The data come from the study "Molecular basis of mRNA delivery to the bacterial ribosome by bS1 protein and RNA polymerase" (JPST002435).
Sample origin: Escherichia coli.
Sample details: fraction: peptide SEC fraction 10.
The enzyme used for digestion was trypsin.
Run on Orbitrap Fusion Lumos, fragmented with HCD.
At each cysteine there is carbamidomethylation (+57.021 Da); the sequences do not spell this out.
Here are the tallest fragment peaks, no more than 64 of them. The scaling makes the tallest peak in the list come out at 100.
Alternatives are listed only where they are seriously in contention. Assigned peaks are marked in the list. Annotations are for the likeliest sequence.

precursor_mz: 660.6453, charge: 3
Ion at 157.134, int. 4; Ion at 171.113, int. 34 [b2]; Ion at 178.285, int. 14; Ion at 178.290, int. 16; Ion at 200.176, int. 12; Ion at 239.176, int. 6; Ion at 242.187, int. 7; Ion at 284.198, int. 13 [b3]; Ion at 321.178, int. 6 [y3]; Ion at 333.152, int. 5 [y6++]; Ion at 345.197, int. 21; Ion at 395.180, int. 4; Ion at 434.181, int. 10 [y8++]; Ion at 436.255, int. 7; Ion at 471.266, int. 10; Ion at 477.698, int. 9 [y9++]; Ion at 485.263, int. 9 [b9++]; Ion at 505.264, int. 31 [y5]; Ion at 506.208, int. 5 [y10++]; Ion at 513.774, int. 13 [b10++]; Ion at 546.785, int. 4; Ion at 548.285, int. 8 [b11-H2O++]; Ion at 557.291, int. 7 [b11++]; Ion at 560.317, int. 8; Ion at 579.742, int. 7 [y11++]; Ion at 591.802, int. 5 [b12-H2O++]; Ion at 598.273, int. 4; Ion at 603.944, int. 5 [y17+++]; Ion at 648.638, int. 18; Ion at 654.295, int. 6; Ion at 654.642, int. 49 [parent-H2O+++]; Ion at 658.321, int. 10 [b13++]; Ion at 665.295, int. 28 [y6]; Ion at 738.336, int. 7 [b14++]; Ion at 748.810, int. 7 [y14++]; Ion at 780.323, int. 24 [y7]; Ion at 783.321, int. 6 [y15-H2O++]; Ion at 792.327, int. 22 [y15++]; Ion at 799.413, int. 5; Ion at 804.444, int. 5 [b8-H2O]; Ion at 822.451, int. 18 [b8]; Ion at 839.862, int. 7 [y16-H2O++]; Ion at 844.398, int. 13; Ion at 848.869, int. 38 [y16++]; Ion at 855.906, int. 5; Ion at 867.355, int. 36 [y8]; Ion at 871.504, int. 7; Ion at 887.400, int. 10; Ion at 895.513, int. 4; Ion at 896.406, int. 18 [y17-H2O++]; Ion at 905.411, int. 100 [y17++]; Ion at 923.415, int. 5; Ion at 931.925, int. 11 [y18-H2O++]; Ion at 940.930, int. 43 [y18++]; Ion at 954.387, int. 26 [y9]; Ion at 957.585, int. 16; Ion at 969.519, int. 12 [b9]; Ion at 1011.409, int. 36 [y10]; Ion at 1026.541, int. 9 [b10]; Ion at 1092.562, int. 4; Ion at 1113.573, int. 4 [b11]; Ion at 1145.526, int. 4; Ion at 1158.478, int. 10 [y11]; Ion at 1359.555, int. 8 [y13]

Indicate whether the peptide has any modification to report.
Negative.

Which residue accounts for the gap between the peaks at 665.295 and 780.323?
The spacing comes out at 115.028. That corresponds to aspartate (D), residue mass 115.027.

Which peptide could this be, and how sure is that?
VALLSHSNFGSSDCPSSSK
Confidence: 99%
Runners-up: nothing close